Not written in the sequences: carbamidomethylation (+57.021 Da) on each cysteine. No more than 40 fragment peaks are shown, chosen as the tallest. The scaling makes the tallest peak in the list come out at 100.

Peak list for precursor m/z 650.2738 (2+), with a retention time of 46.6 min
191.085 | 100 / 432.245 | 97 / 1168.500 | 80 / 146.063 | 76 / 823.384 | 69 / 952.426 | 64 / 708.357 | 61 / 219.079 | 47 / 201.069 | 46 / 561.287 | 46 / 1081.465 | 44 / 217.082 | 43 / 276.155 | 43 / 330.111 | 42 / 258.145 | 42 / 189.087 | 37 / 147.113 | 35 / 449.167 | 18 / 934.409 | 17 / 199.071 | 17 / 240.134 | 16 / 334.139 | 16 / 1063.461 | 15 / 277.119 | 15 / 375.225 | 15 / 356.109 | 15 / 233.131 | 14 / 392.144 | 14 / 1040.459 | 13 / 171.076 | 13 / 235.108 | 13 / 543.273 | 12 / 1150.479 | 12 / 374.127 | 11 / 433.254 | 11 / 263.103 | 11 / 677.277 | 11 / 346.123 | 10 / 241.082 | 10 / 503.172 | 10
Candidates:
#1 MSEEDFEGVEK (confidence 0.99)
Modified residues: none
Calculated monoisotopic mass: 1298.5336 Da
Precursor error: -0.5 ppm
Backbone bonds with an ion: 10 of 10
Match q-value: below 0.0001
Taxon: Cupriavidus metallidurans
Measured neutral mass: 1298.533 Da
Stretches of unproven order: none
Ion assignments:
191.085 | 100 [a2] / 432.245 | 97 [y4] / 1168.500 | 80 [y10] / 146.063 | 76 [?] / 823.384 | 69 [y7] / 952.426 | 64 [y8] / 708.357 | 61 [y6] / 219.079 | 47 [b2] / 201.069 | 46 [b2-H2O] / 561.287 | 46 [y5] / 1081.465 | 44 [y9] / 217.082 | 43 [SE internal] / 276.155 | 43 [y2] / 330.111 | 42 [b3-H2O] / 258.145 | 42 [y2-H2O] / 189.087 | 37 [SE-CO internal] / 147.113 | 35 [y1] / 449.167 | 18 [DFEG internal] / 934.409 | 17 [y8-H2O] / 199.071 | 17 [SE-H2O internal] / 240.134 | 16 [?] / 334.139 | 16 [FEG internal] / 1063.461 | 15 [y9-H2O] / 277.119 | 15 [FE internal] / 375.225 | 15 [y3] / 356.109 | 15 [?] / 233.131 | 14 [?] / 392.144 | 14 [EDF internal] / 1040.459 | 13 [?] / 171.076 | 13 [?] / 235.108 | 13 [DF-CO internal] / 543.273 | 12 [y5-H2O] / 1150.479 | 12 [y10-H2O] / 374.127 | 11 [?] / 433.254 | 11 [?] / 263.103 | 11 [DF internal] / 677.277 | 11 [?] / 346.123 | 10 [SEE internal] / 241.082 | 10 [?] / 503.172 | 10 [?]

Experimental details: Species of origin: Cupriavidus metallidurans CH34. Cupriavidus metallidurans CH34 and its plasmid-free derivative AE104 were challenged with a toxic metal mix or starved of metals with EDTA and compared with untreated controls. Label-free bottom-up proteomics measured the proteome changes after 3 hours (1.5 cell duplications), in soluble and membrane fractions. Sample conditions: medium: Tris-buffered mineral salt medium with sodium gluconate. Proteins were digested with trypsin. Data were collected with HCD fragmentation on Orbitrap Exploris 480.